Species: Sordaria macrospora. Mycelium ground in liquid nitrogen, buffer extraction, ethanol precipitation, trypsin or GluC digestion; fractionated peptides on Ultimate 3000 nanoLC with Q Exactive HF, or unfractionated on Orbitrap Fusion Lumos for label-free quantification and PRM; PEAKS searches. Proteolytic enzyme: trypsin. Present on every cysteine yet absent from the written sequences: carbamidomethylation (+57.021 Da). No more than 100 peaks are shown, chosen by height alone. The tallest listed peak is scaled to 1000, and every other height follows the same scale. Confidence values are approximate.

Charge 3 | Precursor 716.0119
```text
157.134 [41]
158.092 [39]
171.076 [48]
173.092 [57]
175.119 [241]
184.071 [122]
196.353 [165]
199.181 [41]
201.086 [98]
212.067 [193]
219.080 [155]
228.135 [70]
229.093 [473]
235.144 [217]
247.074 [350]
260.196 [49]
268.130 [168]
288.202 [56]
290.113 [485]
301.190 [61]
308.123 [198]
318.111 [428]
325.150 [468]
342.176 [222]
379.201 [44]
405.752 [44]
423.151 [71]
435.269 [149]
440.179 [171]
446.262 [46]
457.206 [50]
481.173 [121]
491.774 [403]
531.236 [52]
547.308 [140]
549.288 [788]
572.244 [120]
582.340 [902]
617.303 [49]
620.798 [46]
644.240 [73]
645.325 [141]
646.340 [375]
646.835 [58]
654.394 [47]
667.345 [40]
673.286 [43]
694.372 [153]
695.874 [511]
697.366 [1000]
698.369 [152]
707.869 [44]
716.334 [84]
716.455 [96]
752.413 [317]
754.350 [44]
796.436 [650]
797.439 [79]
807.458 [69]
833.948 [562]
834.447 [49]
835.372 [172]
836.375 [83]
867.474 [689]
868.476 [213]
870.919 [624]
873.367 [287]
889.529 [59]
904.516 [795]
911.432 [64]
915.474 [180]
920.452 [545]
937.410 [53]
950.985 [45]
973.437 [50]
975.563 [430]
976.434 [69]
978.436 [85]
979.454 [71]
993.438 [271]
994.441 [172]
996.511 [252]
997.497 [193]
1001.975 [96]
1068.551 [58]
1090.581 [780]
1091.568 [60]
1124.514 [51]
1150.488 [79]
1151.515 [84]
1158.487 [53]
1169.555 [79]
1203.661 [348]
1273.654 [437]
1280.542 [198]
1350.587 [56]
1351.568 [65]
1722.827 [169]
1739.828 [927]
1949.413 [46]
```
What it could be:
#1 GSYVGNREDTAEAVDFFLR: secure
Modified residues: none | Calculated mass: 2145.0127 Da | Matched intensity: 30% | Bond coverage: 11 of 18 | Protein match: alcohol dehydrogenase (SMACR_05994, A0A8S8ZUQ5) | Taxon: Sordaria macrospora | Measured neutral mass: 2145.014 Da | Residues whose order the peaks leave open: G1-Y3, G5-D9, T10-A11
Assigned peaks: y1-NH3 = 158.09, y1 = 175.12, y2 = 288.20, b3-H2O = 290.11, b3 = 308.12, y3 = 435.27, b10-H2O²⁺ = 531.24, y4 = 582.34, y5 = 697.37, y5 isotope = 698.37, y6 = 796.44, y6 isotope = 797.44, y7 = 867.47, y7 isotope = 868.48, y16-NH3²⁺ = 911.43, b9 = 978.44, y8 = 996.51, b13 = 1350.59, y15 = 1739.83
Another precursor seems to contribute: NNLDAPLFTADLK, 2+, precursor 716.38. Ions: b2 = 229.09, y2 = 260.20, b3 = 342.18, y4 = 446.26, b4 = 457.21, y5 = 547.31, y6 = 694.37, y7 = 807.46, y8 = 904.52, y10 = 1090.58, y11 = 1203.66